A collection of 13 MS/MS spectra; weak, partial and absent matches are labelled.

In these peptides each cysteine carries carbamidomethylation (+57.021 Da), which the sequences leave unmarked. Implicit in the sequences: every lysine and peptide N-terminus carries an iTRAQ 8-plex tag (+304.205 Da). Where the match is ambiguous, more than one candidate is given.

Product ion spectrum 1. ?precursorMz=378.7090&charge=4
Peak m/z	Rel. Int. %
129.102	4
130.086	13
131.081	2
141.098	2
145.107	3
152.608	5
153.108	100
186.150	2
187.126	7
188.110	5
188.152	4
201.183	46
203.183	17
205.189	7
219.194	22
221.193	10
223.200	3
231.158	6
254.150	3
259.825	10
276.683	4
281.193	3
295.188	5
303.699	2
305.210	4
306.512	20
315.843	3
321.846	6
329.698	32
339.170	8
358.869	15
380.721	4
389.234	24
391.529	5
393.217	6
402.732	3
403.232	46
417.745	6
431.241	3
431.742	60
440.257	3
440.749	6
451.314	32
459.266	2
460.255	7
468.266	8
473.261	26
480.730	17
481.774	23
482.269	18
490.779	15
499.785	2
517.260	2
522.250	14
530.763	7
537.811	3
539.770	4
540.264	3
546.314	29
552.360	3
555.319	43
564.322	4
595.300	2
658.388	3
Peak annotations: 451.314 y1 +K, 552.360 y2 +T, 276.683 y2^2+, 231.158 b1^2+ +R, 295.188 b2^2+ +Q, 480.730 b5^2+ +S(ph)FG, 658.388 b3-H3PO4, 329.698 b3-H3PO4^2+, 403.232 b4-H3PO4^2+, 431.742 b5-H3PO4^2+, 482.269 b6-H3PO4^2+, 522.250 b6-H2O^2+, 305.210 whole tag
Possible peptides:
1. RQS(ph)FGTK [confident]
Explained intensity: 30% | Bond coverage: 4 of 6 | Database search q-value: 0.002 | Taxon: Phaeodactylum tricornutum | Observed mass: 1510.807 Da | Order not shown by the fragments: S3-G5

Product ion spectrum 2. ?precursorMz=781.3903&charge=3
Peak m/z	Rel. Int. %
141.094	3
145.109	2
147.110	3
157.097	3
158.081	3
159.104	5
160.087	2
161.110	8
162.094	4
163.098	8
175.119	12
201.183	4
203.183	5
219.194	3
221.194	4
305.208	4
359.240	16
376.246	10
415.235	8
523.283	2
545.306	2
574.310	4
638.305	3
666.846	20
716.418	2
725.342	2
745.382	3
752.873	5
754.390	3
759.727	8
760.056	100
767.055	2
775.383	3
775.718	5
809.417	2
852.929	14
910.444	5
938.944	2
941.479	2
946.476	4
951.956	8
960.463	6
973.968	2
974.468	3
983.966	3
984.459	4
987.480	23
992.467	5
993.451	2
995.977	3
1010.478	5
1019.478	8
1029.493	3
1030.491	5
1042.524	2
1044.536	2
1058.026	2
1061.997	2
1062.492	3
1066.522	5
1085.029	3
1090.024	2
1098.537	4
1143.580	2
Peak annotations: 175.119 y1 +R, 359.240 y3 +AI, 545.306 y5 +AD, 415.235 y7^2+ +QR, 666.846 y12^2+, 752.873 y14^2+ +GD, 809.417 y15^2+ +L, 852.929 y16^2+ +S, 910.444 y17^2+ +D, 983.966 y18^2+ +M(ox), 376.246 b1 +A, 523.283 b2 +M(ox), 638.305 b3 +D, 725.342 b4 +S, 1010.478 b7 +LGD, 992.467 b16^2+, 941.479 y8-NH3, 1042.524 y9-NH3, 1143.580 y10-NH3, 951.956 y18-CH4SO^2+, 574.310 b3-CH4SO, 946.476 b7-CH4SO, 1019.478 b17-NH3^2+, 760.056 prec-CH4SO^3+, 775.383 prec-H2O^3+, 775.718 prec-NH3^3+, 984.459 y18^2+ isotope
Possible peptides:
1. AM(ox)DSLGDTATTEQRADAIR [confident]
Explained intensity: 63% | Bond coverage: 10 of 18 | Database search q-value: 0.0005 | Taxon: Phaeodactylum tricornutum | Observed mass: 2341.149 Da | Order not shown by the fragments: G6-D7, T8-E12, Q13-R14, A15-D16, A17-I18

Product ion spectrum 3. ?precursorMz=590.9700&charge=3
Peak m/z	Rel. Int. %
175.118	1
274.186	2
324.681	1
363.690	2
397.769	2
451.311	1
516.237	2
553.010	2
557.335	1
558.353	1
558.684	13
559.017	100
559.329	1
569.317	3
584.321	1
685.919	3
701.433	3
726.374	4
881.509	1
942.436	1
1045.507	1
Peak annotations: 175.118 y1 +R, 516.237 y4 +PED, 726.374 y6 +PL, 363.690 y6^2+, 942.436 y8 +SE, 569.317 b2 +YT, 1045.507 b6
Possible peptides:
1. YTPYSEPLPEDR [probable]
Explained intensity: 10% | Bond coverage: 5 of 11 | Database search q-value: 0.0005 | Taxon: Phaeodactylum tricornutum | Observed mass: 1769.888 Da | Order not shown by the fragments: Y1-T2, P3-Y4, S5-E6, P7-L8, P9-D11

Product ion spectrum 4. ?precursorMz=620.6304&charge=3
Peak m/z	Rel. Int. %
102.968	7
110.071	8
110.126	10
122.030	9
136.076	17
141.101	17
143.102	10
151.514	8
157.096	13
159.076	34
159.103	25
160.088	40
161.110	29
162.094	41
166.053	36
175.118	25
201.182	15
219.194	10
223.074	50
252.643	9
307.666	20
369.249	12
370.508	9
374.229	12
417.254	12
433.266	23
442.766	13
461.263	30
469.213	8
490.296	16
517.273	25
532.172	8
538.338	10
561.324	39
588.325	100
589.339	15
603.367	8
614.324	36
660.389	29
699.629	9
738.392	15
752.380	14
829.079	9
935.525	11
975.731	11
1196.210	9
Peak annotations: 175.118 y1 +R, 517.273 y5, 614.324 y6 +P, 307.666 y6^2+, 433.266 b1 +Q, 490.296 b2 +G, 561.324 b3 +A, 660.389 b4 +V
Possible peptides:
1. QGAVTGSSSS(ph)PPSTGR [possible]
2. QGAVTGSSS(ph)SPPSTGR [unlikely]
3. QGAVT(ph)GSSSSPPSTGR [unlikely]
4. QGAVTGSS(ph)SSPPSTGR [unlikely]
The fragments leave the site open.
Taxon: Phaeodactylum tricornutum | Observed mass: 1858.869 Da

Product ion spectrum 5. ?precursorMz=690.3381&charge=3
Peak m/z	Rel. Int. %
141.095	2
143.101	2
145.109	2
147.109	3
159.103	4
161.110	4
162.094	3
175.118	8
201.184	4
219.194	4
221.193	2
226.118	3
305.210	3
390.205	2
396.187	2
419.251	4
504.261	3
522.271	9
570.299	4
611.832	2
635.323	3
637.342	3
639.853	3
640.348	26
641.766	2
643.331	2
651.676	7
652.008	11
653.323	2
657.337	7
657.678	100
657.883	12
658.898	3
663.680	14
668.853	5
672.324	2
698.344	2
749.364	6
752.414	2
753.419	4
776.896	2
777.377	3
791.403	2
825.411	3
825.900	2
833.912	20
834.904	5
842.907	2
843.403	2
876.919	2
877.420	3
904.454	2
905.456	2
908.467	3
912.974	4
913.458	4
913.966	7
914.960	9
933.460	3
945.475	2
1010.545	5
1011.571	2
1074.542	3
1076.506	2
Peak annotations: 175.118 y1 +R, 390.205 y3 +NT, 419.251 b1 +N, 635.323 b3 +SE, 749.364 b4 +N, 637.342 b9^2+, 570.299 y5-H3PO4, 698.344 y6-H3PO4, 611.832 y11-H3PO4^2+, 668.853 y12-H3PO4^2+, 791.403 b12-H3PO4^2+, 657.678 prec-H3PO4^3+, 305.210 whole tag
Possible peptides:
1. NSENPSLARQPT(ph)NTR [probable]
Explained intensity: 38% | Bond coverage: 6 of 14 | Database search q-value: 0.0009 | Taxon: Phaeodactylum tricornutum | Observed mass: 2067.992 Da | Order not shown by the fragments: S2-E3, P5-R9, Q10-T12, N13-T14

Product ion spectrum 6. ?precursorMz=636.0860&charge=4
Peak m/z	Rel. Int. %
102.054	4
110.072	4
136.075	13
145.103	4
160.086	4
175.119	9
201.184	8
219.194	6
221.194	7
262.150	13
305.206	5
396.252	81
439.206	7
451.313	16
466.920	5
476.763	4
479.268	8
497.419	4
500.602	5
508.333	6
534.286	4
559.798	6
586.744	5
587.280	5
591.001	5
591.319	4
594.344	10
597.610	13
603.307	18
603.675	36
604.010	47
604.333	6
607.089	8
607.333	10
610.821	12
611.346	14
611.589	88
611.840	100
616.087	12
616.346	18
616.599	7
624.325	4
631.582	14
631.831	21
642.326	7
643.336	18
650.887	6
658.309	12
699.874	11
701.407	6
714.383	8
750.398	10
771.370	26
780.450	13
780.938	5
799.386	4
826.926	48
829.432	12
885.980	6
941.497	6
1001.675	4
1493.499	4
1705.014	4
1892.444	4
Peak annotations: 175.119 y1 +R, 396.252 y4^2+ +PSK, 643.336 y9^2+, 699.874 y10^2+ +L, 466.920 y10^3+, 750.398 y11^2+ +T, 500.602 y11^3+, 534.286 y12^3+ +T, 829.432 y13^2+ +G, 885.980 y14^2+ +L, 479.268 b2 +SS, 642.326 b3 +Y, 771.370 b4 +E, 941.497 b6 +LG, 594.344 y9-H3PO4^2+, 650.887 y10-H3PO4^2+, 701.407 y11-H3PO4^2+, 780.450 y13-H3PO4^2+, 624.325 b3-H2O, 826.926 b14-H3PO4^2+, 611.589 prec-H3PO4^4+, 631.582 prec-H2O^4+, 631.831 prec-NH3^4+, 102.054 immonium E, 136.075 immonium Y, 611.840 prec-H3PO4^4+ isotope
Possible peptides:
1. SSYELGTTLGGRGS(ph)PSKR [confident]
Explained intensity: 60% | Bond coverage: 10 of 17 | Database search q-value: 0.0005 | Observed mass: 2540.315 Da | Order not shown by the fragments: S1-S2, G10-S14, P15-K17

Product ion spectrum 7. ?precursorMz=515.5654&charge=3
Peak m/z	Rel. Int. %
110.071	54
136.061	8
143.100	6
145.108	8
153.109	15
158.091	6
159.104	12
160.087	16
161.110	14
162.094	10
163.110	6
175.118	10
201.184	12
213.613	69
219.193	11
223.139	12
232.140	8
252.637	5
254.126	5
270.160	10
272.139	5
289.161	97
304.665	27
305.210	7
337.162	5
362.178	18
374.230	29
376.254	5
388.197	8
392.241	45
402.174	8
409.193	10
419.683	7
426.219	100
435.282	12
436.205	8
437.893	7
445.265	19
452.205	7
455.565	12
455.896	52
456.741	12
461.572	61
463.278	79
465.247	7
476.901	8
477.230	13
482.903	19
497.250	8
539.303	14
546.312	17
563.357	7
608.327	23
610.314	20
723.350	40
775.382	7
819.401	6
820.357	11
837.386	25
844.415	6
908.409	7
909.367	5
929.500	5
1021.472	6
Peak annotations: 175.118 y1 +R, 232.140 y2 +G, 289.161 y3 +G, 426.219 y4 +H, 213.613 y4^2+, 539.303 y5 +L, 392.241 b1 +S, 463.278 b2 +A, 610.314 b3 +M(ox), 158.091 y1-NH3, 409.193 y4-NH3, 608.327 y6-H3PO4, 304.665 y6-H3PO4^2+, 723.350 y7-H3PO4, 362.178 y7-H3PO4^2+, 837.386 y8-H3PO4, 445.265 b2-H2O, 775.382 b5-CH4SO, 908.409 b6-H3PO4, 435.282 a2, 482.903 prec-H3PO4^3+, 110.071 immonium H, 305.210 whole tag
Possible peptides:
1. SAM(ox)NDS(ph)LHGGR [confident]
Explained intensity: 60% | Bond coverage: 8 of 10 | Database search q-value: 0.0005 | Taxon: Phaeodactylum tricornutum | Observed mass: 1543.674 Da | Order not shown by the fragments: N4-S6

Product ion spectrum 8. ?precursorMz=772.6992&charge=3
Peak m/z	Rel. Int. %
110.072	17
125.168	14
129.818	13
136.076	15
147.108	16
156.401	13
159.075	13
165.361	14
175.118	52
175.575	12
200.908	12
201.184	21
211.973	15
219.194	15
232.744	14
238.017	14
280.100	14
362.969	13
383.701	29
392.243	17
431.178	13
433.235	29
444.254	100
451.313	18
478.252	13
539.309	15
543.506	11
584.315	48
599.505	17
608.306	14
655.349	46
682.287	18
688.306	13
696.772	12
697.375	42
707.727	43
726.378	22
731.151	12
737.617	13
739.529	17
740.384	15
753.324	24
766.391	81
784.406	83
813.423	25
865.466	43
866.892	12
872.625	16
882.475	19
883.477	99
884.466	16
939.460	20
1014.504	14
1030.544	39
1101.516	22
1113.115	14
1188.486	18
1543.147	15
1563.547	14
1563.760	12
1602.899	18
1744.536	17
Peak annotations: 175.118 y1 +R, 444.254 y4 +PTA, 682.287 y6 +GT(ph), 753.324 y7 +A, 392.243 b1 +S, 539.309 b2 +F, 697.375 b4 +SA, 784.406 b5 +S, 883.477 b6 +V, 1030.544 b7 +F, 1563.760 b14, 584.315 y6-H3PO4, 655.349 y7-H3PO4, 726.378 y8-H3PO4, 813.423 y9-H3PO4, 1101.516 y13-H3PO4, 766.391 b5-H2O, 865.466 b6-H2O, 159.075 internal SA
Possible peptides:
1. SFSASVFSSGGSSAAGT(ph)PTAR [confident]
Explained intensity: 53% | Bond coverage: 10 of 20 | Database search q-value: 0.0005 | Taxon: Phaeodactylum tricornutum | Observed mass: 2315.076 Da | Order not shown by the fragments: S3-A4, S8-A14, G16-T17, P18-A20

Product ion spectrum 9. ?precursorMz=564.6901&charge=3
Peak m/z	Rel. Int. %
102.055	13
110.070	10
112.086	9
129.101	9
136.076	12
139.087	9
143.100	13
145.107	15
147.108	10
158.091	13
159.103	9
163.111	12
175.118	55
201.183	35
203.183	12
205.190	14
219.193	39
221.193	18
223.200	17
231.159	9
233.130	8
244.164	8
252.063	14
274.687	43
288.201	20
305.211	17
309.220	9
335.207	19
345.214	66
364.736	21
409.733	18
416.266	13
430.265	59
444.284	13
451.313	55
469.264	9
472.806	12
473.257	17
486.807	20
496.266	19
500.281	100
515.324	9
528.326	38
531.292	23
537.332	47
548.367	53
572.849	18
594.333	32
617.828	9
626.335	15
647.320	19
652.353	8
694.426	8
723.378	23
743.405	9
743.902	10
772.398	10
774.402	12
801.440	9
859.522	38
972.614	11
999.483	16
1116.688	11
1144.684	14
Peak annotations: 451.313 y1 +K, 548.367 y2 +P, 274.687 y2^2+, 231.159 b1^2+ +R, 859.522 b5, 430.265 b5^2+, 972.614 b6 +I, 486.807 b6^2+, 537.332 b7^2+ +T, 1144.684 b8 +A, 572.849 b8^2+, 528.326 b7-H2O^2+, 102.055 immonium E, 112.086 immonium R-NH3, 305.211 whole tag
Possible peptides:
1. RVLGEITAPK [confident]
Explained intensity: 33% | Bond coverage: 6 of 9 | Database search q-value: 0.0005 | Taxon: Phaeodactylum tricornutum | Observed mass: 1691.048 Da | Order not shown by the fragments: V2-E5

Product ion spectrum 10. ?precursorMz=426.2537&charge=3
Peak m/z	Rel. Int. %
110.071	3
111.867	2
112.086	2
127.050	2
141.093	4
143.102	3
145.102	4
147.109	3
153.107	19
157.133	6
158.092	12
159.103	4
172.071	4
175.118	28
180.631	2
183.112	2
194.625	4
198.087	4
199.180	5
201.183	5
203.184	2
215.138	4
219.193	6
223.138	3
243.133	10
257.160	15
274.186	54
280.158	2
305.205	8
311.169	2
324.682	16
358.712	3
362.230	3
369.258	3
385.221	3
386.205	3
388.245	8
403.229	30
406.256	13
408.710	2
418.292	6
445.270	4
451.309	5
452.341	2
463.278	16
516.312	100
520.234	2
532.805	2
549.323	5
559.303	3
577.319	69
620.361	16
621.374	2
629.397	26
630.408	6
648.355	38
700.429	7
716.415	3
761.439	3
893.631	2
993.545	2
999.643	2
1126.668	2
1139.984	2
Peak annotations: 175.118 y1 +R, 274.186 y2 +V, 403.229 y3 +E, 516.312 y4 +I, 629.397 y5 +I, 700.429 y6 +A, 406.256 b1 +T, 463.278 b2 +G, 577.319 b3 +N, 648.355 b4 +A, 761.439 b5 +I, 158.092 y1-NH3, 257.160 y2-NH3, 385.221 y3-H2O, 386.205 y3-NH3, 445.270 b2-H2O, 559.303 b3-H2O, 549.323 a3, 620.361 a4, 172.071 internal GN, 215.138 internal IE-CO, 243.133 internal IE, 112.086 immonium R-NH3
Possible peptides:
1. TGNAIIEVR [confident]
Explained intensity: 73% | Bond coverage: 8 of 8 | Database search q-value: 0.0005 | Observed mass: 1275.739 Da | Order not shown by the fragments: none

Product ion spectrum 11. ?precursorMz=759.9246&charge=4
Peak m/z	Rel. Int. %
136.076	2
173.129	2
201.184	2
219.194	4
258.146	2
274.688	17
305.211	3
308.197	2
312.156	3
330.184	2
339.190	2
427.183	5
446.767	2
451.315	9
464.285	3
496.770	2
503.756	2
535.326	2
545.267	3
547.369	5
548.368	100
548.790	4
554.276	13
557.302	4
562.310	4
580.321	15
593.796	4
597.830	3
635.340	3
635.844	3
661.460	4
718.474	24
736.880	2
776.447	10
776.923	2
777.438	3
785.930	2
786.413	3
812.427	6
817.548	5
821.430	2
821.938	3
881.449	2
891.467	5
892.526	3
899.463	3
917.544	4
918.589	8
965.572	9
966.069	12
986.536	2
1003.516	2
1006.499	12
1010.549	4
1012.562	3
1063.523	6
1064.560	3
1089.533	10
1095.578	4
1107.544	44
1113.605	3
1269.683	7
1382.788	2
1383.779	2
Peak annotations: 451.315 y1 +K, 548.368 y2 +P, 274.688 y2^2+, 661.460 y3 +I, 718.474 y4 +G, 817.548 y5 +V, 918.589 y6 +T, 965.572 y16^2+, 580.321 b3 +SST, 776.447 b5 +PV, 891.467 b6 +D, 1006.499 b7 +D, 1107.544 b8 +T, 562.310 b3-H2O, 1089.533 b8-H2O, 258.146 internal TVG, 308.197 internal PPL, 312.156 internal PVD, 427.183 internal PVDD, 464.285 internal PPLGV, 535.326 internal PPLGVA, 136.076 immonium Y, 305.211 whole tag, 966.069 y16^2+ isotope
Possible peptides:
1. SSTPVDDTPPLGVAYNSLTVGIPK [probable]
Explained intensity: 70% | Bond coverage: 11 of 23 | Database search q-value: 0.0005 | Taxon: Phaeodactylum tricornutum | Observed mass: 3035.669 Da | Order not shown by the fragments: S1-T3, P4-V5, P9-L18

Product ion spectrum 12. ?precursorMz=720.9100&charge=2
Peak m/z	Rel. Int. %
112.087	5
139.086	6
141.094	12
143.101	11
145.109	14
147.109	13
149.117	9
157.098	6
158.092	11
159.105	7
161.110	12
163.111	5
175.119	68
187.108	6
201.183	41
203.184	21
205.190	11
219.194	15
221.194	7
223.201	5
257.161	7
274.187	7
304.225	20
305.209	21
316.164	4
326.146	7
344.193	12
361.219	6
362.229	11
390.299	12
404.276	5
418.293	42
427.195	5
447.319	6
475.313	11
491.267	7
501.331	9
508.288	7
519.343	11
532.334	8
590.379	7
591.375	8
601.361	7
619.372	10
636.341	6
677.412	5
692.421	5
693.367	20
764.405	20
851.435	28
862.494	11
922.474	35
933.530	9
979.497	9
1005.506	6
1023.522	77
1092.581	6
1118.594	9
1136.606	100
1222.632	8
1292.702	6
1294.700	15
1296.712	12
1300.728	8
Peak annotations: 175.119 y1 +R, 274.187 y2 +V, 361.219 y3 +S, 508.288 y4 +F, 636.341 y6 +GA, 693.367 y7 +G, 764.405 y8 +A, 851.435 y9 +S, 922.474 y10 +A, 1023.522 y11 +T, 418.293 b1 +L, 519.343 b2 +T, 590.379 b3 +A, 677.412 b4 +S, 862.494 b7 +AGG, 933.530 b8 +A, 158.092 y1-NH3, 257.161 y2-NH3, 344.193 y3-NH3, 1005.506 y11-H2O, 501.331 b2-H2O, 390.299 a1, 187.108 internal SV, 112.087 immonium R-NH3
Possible peptides:
1. LTASAGGAFSVR [confident]
Explained intensity: 46% | Bond coverage: 11 of 11 | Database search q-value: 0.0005 | Taxon: Phaeodactylum tricornutum | Observed mass: 1439.805 Da | Order not shown by the fragments: none

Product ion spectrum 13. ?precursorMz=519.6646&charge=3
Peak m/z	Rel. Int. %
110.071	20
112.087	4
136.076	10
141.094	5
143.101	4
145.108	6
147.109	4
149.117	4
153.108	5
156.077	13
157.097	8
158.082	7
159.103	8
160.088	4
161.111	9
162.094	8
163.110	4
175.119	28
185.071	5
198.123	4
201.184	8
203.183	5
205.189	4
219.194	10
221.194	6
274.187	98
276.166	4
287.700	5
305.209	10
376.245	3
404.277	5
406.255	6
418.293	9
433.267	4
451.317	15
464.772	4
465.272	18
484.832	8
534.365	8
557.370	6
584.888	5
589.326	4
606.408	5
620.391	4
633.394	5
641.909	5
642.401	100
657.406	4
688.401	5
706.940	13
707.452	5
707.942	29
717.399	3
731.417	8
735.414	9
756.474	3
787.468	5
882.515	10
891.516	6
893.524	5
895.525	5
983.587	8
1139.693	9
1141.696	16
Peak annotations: 175.119 y1 +R, 274.187 y2 +V, 589.326 y5 +VTD, 688.401 y6 +V, 787.468 y7 +V, 983.587 y9 +PV, 1139.693 y10 +R, 418.293 b1 +I, 287.700 b2^2+ +R, 484.832 b6^2+, 534.365 b7^2+ +V, 584.888 b8^2+ +T, 642.401 b9^2+ +D, 557.370 b2-NH3, 633.394 b9-H2O^2+, 112.087 immonium R-NH3
Possible peptides:
1. IRPVVVVTDVR [confident]
Explained intensity: 46% | Bond coverage: 9 of 10 | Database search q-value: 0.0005 | Taxon: Phaeodactylum tricornutum | Observed mass: 1555.972 Da | Order not shown by the fragments: P3-V4

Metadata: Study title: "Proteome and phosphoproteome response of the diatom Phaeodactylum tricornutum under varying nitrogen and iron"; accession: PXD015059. Sample origin: Phaeodactylum tricornutum. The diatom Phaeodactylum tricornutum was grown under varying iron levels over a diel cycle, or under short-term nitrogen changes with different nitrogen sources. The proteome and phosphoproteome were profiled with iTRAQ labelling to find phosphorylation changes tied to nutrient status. The enzyme used for digestion was trypsin. What were the spectra measured on? LTQ Orbitrap Velos.